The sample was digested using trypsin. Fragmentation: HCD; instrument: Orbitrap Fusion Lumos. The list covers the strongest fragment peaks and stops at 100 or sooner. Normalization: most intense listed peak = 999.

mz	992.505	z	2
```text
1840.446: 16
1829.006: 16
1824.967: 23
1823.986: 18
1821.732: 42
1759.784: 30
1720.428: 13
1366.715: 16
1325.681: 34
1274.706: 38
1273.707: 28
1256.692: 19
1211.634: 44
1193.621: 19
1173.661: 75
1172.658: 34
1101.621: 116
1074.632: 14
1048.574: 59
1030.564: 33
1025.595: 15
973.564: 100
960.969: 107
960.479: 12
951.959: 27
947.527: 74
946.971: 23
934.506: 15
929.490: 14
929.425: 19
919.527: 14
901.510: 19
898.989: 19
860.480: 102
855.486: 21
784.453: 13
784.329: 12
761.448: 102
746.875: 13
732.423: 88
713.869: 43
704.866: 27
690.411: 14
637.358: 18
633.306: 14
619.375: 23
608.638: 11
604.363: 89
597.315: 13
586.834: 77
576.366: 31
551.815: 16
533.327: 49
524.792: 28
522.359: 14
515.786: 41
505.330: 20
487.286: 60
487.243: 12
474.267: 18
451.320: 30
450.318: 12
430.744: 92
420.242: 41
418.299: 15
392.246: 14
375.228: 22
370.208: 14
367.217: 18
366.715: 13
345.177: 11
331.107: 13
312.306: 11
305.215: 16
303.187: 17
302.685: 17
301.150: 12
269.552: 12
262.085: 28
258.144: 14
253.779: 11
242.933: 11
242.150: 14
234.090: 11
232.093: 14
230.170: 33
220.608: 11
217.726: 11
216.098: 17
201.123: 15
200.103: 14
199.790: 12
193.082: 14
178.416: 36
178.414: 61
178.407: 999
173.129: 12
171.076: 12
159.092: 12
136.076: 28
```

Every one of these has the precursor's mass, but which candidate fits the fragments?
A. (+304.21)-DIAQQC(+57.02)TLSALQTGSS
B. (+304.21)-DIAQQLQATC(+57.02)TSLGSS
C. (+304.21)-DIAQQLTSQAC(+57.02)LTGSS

B
b and y ion matches: 6 for A, 10 for B and 8 for C.

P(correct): 99%
Peak labels:
193.08  y2
232.09  y3-H2O
305.22  cleaved tag
345.18  y4-H2O
392.25  a1
420.24  b1
505.33  a2
533.33  b2
576.37  a3
604.36  b3
732.42  b4
860.48  b5
973.56  b6
1101.62  b7
1172.66  b8
1256.69  b9-NH3
1273.71  b9
1274.71  b9 M+1